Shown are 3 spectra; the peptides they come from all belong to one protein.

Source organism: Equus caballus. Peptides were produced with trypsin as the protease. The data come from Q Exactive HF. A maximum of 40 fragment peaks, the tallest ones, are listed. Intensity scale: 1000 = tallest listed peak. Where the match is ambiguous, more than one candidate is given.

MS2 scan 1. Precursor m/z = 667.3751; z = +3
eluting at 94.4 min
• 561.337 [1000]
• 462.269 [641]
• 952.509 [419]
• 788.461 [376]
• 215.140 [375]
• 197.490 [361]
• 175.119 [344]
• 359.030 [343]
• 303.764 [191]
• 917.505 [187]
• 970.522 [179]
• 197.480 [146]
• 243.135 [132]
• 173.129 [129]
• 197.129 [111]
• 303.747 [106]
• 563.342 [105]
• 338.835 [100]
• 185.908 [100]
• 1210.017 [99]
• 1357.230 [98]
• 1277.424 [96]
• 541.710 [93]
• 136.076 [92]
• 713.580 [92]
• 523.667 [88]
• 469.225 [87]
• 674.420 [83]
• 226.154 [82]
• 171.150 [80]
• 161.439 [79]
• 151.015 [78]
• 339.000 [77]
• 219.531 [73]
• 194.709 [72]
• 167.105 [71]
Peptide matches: {"ELLSRLEELENLVSSLR": "99%"}
Annotated peaks: 175.119 y_1 | 215.140 a_2 | 243.135 b_2 | 462.269 y_4 | 561.337 y_5 | 674.420 y_6 | 788.461 y_7 | 917.505 y_8 | 952.509 b_8-H2O | 970.522 b_8

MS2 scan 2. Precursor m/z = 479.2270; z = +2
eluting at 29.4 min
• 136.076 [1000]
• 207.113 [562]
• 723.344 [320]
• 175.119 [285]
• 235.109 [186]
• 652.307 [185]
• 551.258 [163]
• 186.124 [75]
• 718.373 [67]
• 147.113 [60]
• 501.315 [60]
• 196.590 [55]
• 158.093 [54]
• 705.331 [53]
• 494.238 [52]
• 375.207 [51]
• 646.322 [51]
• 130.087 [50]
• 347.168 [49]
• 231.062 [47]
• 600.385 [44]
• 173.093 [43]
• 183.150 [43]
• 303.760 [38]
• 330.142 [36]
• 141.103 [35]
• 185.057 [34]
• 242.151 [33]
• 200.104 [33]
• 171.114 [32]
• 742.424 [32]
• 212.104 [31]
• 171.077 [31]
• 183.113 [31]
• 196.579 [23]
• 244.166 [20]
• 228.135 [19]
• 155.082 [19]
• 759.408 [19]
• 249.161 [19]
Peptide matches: {"AYATGFGDR": "99%"}
Annotated peaks: 136.076 Y immonium | 155.082 int(AT-H2O) | 158.093 y_1-NH3 | 173.093 int(AT) | 175.119 y_1 | 207.113 a_2 | 235.109 b_2 | 330.142 y_3-NH3 | 347.168 y_3 | 494.238 y_4 | 551.258 y_5 | 652.307 y_6 | 705.331 y_7-H2O | 723.344 y_7

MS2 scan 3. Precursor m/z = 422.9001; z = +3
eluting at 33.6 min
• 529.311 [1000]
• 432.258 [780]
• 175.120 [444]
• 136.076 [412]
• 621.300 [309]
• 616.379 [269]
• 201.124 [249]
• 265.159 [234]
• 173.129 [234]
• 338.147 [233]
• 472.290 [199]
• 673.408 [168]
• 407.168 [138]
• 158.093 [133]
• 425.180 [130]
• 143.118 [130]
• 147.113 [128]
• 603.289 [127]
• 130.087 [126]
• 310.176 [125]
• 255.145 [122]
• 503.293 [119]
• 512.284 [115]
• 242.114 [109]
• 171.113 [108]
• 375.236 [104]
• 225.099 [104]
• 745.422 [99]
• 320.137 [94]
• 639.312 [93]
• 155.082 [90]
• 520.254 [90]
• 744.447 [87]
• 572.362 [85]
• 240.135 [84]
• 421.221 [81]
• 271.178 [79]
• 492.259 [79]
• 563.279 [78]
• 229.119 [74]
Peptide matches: {"EAHSLTVPGSLR": "99%"}
Annotated peaks: 155.082 int(PG) | 158.093 y_1-NH3 | 173.129 int(SL-CO) | 175.120 y_1 | 201.124 int(SL) | 225.099 int(HS) | 242.114 int(PGS) | 265.159 y_5(2+) | 271.178 y_2-NH3 | 320.137 b_3-H2O | 338.147 b_3 | 375.236 y_3 | 407.168 b_4-H2O | 425.180 b_4 | 432.258 y_4 | 512.284 y_5-NH3 | 520.254 b_5-H2O | 529.311 y_5 | 621.300 b_6-H2O | 639.312 b_6

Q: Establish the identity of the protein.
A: Tenascin (TNC, A0A3Q2HD92).